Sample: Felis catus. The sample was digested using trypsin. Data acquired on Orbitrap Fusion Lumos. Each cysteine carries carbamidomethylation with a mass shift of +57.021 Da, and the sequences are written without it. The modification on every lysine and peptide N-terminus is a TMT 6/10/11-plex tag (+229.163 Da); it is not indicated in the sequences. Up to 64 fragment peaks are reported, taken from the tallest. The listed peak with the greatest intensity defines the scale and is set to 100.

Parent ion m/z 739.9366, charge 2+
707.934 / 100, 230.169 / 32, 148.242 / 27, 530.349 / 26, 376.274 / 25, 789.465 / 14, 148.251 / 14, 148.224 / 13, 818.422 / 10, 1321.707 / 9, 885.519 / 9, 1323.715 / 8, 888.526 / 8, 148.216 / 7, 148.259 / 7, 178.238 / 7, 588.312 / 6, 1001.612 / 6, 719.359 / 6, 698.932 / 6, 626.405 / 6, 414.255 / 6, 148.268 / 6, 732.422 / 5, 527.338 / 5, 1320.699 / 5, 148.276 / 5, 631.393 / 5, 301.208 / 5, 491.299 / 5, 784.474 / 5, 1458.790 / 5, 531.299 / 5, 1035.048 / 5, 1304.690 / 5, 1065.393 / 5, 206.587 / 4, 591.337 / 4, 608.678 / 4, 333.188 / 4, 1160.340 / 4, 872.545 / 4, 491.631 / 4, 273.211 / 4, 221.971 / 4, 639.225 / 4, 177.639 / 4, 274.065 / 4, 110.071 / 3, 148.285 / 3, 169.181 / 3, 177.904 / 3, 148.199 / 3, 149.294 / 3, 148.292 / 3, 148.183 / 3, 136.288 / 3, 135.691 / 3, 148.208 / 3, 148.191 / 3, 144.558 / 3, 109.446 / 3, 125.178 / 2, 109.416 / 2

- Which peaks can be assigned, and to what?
  376.274  y1 +K
530.349  y3 +PG
631.393  y4 +T
789.465  y6 +SA
888.526  y7 +V
1001.612  y8 +L
591.337  b3 +M(ox)TL
414.255  b2-64
527.338  b3-64
626.405  b4-64
784.474  b6-64
885.519  b7-64
707.934  prec-64(2+)
230.169  cleaved tag

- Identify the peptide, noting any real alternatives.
  M(ox)TLVSATPGK
Chance of being right: 99%